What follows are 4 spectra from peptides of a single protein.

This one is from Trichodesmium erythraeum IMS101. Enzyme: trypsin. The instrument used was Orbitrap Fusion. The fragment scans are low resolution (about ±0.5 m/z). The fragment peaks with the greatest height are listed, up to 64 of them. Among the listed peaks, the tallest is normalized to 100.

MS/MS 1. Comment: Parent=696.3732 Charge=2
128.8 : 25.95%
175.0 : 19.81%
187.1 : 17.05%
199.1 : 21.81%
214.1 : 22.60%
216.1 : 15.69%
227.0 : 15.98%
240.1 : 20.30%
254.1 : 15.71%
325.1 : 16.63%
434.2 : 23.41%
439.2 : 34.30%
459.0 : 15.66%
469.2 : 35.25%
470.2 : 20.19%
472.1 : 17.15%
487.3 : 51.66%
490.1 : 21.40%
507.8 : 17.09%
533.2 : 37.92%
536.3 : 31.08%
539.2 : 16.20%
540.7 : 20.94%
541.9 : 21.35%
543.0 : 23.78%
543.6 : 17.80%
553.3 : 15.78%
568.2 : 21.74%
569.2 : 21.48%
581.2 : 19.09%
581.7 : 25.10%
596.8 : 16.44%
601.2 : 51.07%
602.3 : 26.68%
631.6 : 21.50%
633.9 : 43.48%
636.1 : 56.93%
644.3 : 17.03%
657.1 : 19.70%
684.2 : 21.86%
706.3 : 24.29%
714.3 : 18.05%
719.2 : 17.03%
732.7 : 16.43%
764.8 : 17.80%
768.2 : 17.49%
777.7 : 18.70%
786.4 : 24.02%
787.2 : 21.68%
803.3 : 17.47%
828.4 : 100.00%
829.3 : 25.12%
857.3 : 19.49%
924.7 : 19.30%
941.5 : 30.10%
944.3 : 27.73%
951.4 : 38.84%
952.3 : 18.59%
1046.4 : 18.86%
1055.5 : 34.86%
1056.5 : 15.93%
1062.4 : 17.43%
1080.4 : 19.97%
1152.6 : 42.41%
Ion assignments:
y1	175.0
b2	240.1
b4-NH3	434.2
y4-H2O	469.2
y4	487.3
a5	536.3
y5	601.2
y5 13C	602.3
y6	714.3
y7	828.4
y7 13C	829.3
y8	941.5
y9	1055.5
y9 13C	1056.5
y10	1152.6
Top hit: [-17.0265]-QKPNININPQSR (firm, 99%)

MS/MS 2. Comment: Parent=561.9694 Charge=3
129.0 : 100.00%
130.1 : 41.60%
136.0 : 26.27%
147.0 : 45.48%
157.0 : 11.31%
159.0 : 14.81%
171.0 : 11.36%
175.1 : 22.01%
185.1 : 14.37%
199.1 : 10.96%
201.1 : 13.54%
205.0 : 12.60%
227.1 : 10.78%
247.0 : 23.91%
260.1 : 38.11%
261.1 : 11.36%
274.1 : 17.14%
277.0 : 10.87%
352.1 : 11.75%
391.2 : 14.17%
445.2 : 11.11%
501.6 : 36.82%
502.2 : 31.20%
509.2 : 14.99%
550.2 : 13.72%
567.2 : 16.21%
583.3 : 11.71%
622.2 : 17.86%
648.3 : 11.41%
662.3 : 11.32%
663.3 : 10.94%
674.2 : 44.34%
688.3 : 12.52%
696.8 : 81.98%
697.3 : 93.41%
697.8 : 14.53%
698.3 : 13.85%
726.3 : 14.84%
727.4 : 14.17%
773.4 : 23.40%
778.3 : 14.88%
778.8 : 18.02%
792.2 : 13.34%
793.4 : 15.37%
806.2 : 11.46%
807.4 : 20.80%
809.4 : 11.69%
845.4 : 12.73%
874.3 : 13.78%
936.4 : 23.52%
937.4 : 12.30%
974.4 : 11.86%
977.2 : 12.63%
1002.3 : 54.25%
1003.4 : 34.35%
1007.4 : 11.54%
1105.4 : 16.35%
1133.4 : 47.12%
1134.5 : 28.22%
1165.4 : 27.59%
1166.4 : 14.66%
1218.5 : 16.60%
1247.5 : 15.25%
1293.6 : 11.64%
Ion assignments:
y1-H2O	129.0
immonium Y	136.0
y1	147.0
y2	260.1
b2-H2O	274.1
y3	391.2
b8^2	509.2
b9^2	583.3
y10^2	648.3
y11^2	697.3
b6	773.4
y12^2	778.8
b10	1293.6
Top hit: KYPVREPFFEMLK (firm, 99%)

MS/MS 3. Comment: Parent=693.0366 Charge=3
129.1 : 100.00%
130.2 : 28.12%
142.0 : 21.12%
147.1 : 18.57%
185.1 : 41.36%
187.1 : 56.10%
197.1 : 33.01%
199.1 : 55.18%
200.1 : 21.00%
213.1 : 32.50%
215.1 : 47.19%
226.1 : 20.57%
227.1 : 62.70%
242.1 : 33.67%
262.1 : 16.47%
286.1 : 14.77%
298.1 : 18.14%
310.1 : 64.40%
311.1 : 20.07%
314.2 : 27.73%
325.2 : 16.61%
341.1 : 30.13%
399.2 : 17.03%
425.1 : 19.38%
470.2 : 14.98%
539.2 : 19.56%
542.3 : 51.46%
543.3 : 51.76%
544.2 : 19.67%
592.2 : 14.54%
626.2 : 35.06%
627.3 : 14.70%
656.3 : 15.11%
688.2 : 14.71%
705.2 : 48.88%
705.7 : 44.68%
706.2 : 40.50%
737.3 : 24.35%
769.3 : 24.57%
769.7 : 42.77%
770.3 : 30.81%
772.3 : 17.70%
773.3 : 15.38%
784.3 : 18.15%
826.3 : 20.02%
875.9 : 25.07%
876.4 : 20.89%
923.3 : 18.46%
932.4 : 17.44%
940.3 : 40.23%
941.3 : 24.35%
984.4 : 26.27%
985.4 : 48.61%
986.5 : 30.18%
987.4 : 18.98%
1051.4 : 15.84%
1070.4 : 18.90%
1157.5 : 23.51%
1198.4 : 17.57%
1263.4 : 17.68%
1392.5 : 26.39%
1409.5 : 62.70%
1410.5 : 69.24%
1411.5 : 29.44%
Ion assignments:
y1-H2O	129.1
y1	147.1
a2	187.1
b2-H2O	197.1
y3^2	213.1
b2	215.1
y2	262.1
b3-H2O	310.1
a4	399.2
y3	425.1
y4	539.2
y5	626.2
y5 13C	627.3
y11^2	705.2
y6-NH3	737.3
y12^2	769.3
b13^2	770.3
y13^2	826.3
y14^2	875.9
y15^2	932.4
y7	940.3
y7 13C	941.3
y8-H2O	1051.4
y11-NH3	1392.5
y11	1409.5
y11 13C	1410.5
Top hit: LTLVLKPDKEWQSNYDK (firm, 99%)

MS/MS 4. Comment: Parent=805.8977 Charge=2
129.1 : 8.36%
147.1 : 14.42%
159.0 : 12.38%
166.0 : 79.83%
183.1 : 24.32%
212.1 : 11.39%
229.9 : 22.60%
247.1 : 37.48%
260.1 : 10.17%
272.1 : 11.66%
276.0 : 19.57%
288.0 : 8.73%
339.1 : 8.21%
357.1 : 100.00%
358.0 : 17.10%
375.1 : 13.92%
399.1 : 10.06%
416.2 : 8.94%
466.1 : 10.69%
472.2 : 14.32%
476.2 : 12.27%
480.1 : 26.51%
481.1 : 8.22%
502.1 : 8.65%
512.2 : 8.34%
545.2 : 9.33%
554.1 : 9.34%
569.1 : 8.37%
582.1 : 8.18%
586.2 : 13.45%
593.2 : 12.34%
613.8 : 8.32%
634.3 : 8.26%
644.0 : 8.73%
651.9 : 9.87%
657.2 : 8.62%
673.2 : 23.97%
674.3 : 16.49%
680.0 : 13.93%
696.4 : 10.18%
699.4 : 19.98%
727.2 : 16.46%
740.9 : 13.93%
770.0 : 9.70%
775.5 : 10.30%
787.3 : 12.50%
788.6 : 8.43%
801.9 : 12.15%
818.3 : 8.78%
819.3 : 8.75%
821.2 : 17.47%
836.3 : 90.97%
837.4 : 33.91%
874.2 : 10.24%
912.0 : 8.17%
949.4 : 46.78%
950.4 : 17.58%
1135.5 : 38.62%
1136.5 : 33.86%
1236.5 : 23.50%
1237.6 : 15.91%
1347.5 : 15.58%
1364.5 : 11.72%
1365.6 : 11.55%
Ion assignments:
y1-H2O	129.1
y1	147.1
immonium W	159.0
b2	247.1
y2	260.1
y3-H2O	339.1
y3	357.1
b3	375.1
y4	472.2
b4	476.2
y5	586.2
a5	634.3
y6	673.2
y7-H2O	818.3
y7	836.3
y7 13C	837.4
y8	949.4
y8 13C	950.4
y9	1135.5
y9 13C	1136.5
y10 or b10-H2O	1236.5
y11	1364.5
y11 13C	1365.6
Top hit: VM[+15.9949]QTWIYSNDPLK (firm, 99%)

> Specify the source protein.
Peptidase M16C associated (Tery_1179, Q116N7).

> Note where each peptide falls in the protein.
KYPVREPFFEMLK (85-97), QKPNININPQSR (259-270), VMQTWIYSNDPLK (417-429), LTLVLKPDKEWQSNYDK (466-482).

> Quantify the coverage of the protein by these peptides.
55 of 987 amino acid residues (6%).